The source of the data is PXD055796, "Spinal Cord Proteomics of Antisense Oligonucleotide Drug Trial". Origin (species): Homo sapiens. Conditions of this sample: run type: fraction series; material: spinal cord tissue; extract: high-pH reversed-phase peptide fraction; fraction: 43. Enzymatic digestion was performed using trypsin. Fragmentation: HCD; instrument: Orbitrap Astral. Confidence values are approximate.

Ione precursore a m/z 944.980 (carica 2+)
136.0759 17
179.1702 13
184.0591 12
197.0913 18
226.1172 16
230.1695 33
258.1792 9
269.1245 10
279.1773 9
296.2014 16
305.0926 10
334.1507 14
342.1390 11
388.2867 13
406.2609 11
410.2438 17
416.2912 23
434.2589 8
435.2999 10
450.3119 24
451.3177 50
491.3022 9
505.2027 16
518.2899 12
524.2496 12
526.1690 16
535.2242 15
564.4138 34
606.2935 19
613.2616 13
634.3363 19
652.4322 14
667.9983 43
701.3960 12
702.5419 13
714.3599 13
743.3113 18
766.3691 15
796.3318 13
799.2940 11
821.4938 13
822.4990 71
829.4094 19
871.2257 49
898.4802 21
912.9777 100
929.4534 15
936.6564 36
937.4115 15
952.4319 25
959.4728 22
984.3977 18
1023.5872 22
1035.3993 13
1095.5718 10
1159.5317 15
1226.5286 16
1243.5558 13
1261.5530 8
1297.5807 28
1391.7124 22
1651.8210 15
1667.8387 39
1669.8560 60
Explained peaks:
912.9777 parent-64^2+
822.4990 y5
451.3177 y1
952.4319 b6
1391.7124 y11-64
766.3691 b4
406.2609 a1
434.2589 b1
1261.5530 b10-64
Peptide: [TMTpro]-EGQM[Oxidation]GEDGNSIK[TMTpro] (0.99)
Calculated monoisotopic mass: 1887.9493 Da
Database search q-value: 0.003
Taxon: Homo sapiens
Cleavage: one end was not made by the enzyme
Residues the ladder does not order: G2-M4, G5-E6, G8-I11